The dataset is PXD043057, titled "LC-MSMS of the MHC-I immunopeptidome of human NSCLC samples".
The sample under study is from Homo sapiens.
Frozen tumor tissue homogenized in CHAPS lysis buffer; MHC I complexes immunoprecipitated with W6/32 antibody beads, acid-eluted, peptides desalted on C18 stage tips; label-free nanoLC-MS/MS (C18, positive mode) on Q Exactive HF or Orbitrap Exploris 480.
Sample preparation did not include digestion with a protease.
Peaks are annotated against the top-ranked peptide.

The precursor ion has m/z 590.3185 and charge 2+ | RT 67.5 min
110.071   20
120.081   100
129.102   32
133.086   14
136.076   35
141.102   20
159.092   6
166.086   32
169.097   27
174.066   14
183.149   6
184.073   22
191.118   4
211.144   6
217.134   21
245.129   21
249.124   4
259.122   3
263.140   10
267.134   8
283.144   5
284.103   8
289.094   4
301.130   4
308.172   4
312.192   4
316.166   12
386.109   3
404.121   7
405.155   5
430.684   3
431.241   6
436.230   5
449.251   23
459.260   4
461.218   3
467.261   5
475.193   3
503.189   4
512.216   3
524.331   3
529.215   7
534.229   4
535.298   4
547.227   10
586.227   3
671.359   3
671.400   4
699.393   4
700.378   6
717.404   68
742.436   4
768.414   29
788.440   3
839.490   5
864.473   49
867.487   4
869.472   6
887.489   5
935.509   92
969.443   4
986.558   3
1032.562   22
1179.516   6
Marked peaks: 120.081 is immonium F | 141.102 is internal-PA-CO | 169.097 is internal-PA | 211.144 is y2-H2O | 217.134 is a2 | 245.129 is b2 | 316.166 is b3 | 700.378 is y7-NH3 | 717.404 is y7 | 864.473 is y8 | 935.509 is y9 | 1032.562 is y10
First choice: FPAFGFGARIP
Reliability: possible
Alternative assignments: FPAFPRAQVF [unlikely]
Another sequence also explains some of the peaks.
Neutral mass: 1178.622 Da